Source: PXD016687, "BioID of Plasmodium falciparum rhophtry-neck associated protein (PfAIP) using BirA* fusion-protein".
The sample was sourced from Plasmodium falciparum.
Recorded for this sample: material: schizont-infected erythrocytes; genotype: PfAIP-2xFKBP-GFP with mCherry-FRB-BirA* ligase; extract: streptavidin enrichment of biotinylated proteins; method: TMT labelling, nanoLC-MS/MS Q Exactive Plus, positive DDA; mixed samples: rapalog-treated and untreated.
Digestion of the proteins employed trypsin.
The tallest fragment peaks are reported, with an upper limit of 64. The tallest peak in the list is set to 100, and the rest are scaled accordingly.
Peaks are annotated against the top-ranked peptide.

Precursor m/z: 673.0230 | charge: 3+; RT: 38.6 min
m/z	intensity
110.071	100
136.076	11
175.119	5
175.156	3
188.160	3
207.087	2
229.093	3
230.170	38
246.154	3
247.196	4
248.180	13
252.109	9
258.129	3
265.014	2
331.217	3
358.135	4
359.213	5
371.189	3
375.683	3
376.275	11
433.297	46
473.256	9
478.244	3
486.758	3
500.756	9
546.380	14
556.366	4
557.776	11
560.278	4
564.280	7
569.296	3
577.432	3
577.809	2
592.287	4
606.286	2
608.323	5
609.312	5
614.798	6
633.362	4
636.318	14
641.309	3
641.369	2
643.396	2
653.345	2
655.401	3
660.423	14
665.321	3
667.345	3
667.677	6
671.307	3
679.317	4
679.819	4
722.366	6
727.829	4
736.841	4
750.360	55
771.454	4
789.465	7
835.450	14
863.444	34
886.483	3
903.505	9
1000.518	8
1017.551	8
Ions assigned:
y1 +K[TMT6plex]	376.275
y2 +G	433.297
y3 +I	546.380
y4 +N	660.423
y5 +E	789.465
y6 +N	903.505
y7 +N	1017.551
y8²⁺ +H	577.809
b1 +[TMT6plex]-E	359.213
b2 +N	473.256
b3 +Y	636.318
b4 +N	750.360
b5 +I	863.444
b6²⁺ +H	500.756
b7²⁺ +N	557.776
b8²⁺ +N	614.798
b9²⁺ +E	679.317
y4-NH3	643.396
y5-H2O	771.454
y6-NH3	886.483
y8-NH3²⁺	569.296
b8-NH3²⁺	606.286
b10-NH3²⁺	727.829
a1	331.217
a3	608.323
a4	722.366
a5	835.450
precursor-NH3³⁺	667.345
int. NN	229.093
int. HN	252.109
int. NNE	358.135
immonium H	110.071
immonium Y	136.076
cleaved tag	230.170
precursor-NH3³⁺+i	667.677
b9²⁺+i	679.819
Peptide candidates:
* [TMT6plex]-ENYNIHNNENIGK[TMT6plex] [0.99]
Formula: C81[13C]8H139N23[15N]2O28
Calculated monoisotopic mass: 2016.0430 Da
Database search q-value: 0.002
Protein: PPPDE peptidase domain-containing protein, putative (PF3D7_1217900, Q8I5M9)
Position in protein: 239-251
Measured neutral mass: 2016.047 Da
Stretches of unproven order: none